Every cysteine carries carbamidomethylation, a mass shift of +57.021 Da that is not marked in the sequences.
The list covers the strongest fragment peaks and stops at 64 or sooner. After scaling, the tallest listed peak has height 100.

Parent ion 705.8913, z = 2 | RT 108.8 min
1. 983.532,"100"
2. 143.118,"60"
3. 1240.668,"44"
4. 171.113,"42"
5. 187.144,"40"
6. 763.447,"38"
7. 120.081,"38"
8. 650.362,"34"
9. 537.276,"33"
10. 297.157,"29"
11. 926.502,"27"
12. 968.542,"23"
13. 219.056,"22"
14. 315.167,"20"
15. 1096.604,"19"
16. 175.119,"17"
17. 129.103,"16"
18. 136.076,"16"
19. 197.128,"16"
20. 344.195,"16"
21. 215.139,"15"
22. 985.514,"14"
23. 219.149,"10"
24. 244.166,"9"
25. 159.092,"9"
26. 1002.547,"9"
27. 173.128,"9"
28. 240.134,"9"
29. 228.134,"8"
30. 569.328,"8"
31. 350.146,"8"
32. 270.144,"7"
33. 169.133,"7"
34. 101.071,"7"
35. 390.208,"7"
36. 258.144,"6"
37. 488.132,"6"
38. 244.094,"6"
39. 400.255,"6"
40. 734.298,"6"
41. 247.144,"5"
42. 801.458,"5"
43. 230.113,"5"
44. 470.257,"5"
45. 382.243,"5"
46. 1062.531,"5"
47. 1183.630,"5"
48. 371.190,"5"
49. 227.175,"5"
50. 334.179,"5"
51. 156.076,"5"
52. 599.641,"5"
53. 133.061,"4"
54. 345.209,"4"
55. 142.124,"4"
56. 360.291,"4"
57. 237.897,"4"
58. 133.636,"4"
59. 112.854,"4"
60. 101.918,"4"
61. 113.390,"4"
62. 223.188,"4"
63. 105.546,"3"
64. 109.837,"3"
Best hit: AVGSIGYLLFTNR (prob. 99%)
Error: +1.0 ppm | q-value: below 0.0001 | Taxon: Mus musculus | Measured neutral mass: 1409.768 Da | Order not shown by the fragments: A1-V2, T11-N12
Matched peaks: imm. F 120.081 | imm. Y 136.076 | a2 143.118 | b2 171.113 | y1 175.119 | internal LL 227.175 | b3 228.134 | internal GSI-H2O 240.134 | internal GSI 258.144 | b4-H2O 297.157 | b4 315.167 | y3 390.208 | y4 537.276 | y5 650.362 | y6 763.447 | y7 926.502 | y8 983.532 | y9 1096.604 | y10 1183.630 | y11 1240.668

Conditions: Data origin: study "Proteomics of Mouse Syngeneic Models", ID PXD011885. Species sampled: Mus musculus. Sample conditions: strain: 4T1; tumor type: breast cancer; extract: membrane-enriched fraction. Digestion enzyme: trypsin. These are HCD spectra acquired on Q Exactive.